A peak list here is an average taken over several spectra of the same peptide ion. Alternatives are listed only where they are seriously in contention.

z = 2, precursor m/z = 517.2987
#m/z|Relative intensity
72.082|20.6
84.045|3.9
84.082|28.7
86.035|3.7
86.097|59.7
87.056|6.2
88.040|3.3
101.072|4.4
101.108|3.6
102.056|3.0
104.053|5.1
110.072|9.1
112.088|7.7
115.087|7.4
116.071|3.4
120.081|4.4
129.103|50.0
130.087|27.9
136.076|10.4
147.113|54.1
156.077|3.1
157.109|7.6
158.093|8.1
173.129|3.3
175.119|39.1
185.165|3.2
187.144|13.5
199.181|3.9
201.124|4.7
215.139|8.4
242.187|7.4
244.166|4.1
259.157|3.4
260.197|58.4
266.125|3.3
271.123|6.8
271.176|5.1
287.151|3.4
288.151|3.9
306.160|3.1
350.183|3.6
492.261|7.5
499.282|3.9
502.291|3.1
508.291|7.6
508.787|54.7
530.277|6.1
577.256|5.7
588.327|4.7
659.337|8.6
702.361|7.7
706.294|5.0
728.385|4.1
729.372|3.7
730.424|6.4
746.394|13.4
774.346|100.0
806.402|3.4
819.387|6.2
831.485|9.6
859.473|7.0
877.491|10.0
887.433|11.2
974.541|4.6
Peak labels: {"y1": 175.119, "y7": 730.424, "y8": 877.491, "b5": 588.327, "b7": 746.394, "b8": 859.473, "y1-H2O": 157.109, "y1-NH3": 158.093, "y2-NH3": 271.176, "b2-NH3": 287.151, "b7-H2O": 728.385, "b7-NH3": 729.372, "a8": 831.485, "parent-H2O^2": 508.291, "parent-NH3^2": 508.787, "imm V": 72.082, "imm L/I": 86.097, "imm N": 87.056, "imm R-NH3": 112.088, "imm F": 120.081}
First choice: RFNAVASIR [firm]
Theoretical neutral mass: 1032.5829 Da
Matched intensity: 35%
Bonds covered: 5 of 8

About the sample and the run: The sample under study is from Escherichia coli. Dissociation method: HCD.